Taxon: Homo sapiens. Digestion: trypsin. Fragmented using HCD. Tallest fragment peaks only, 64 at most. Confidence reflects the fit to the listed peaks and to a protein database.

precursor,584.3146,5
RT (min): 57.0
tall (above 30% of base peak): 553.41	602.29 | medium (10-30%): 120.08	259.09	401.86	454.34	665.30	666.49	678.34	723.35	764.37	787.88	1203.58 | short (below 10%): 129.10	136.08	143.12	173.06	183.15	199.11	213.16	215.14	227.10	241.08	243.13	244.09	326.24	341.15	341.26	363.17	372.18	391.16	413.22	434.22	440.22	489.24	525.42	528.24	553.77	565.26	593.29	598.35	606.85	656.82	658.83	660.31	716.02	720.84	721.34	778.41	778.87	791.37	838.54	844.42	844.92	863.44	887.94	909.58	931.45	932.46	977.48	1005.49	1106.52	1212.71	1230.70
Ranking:
* KVLIVLN[Deamidated]GAFSSIEEIPENVVHDHEK	0.99
Modified residues: deamidation on N7
Chemical formula: C131H209N33O42
Protein's organism: Homo sapiens
Identified fragments: {"imm F": 120.08, "y1-H2O": 129.10, "int(N[Deamidated]G)": 173.06, "int(PE-CO)": 199.11, "int(VL)": 213.16, "int(IE-CO)": 215.14, "int(PE)": 227.10, "int(EE-H2O)": 241.08, "int(IE)": 243.13, "int(EN)": 244.09, "int(EE)": 259.09, "int(VLI)": 326.24, "int(PEN)": 341.15, "b3": 341.26, "int(GAFS)": 363.17, "int(IEE)": 372.18, "int(N[Deamidated]GAF)": 391.16, "y10³⁺": 401.86, "y3": 413.22, "int(PENV)": 440.22, "b4": 454.34, "y8²⁺": 489.24, "a5": 525.42, "y4": 528.24, "b5": 553.41, "y9²⁺": 553.77, "y10-H2O²⁺": 593.29, "y10²⁺": 602.29, "b12-H2O²⁺": 606.85, "y11²⁺": 658.83, "y5": 665.30, "b6": 666.49, "y12²⁺": 723.35, "y6": 764.37, "y13-H2O²⁺": 778.87, "y13²⁺": 787.88, "b8": 838.54, "y14²⁺": 844.42, "y14²⁺ M+1": 844.92, "y7": 863.44, "y15²⁺": 887.94, "b9": 909.58, "y16²⁺": 931.45, "y8": 977.48, "y9": 1106.52, "y10": 1203.58, "b12-H2O": 1212.71, "b12": 1230.70}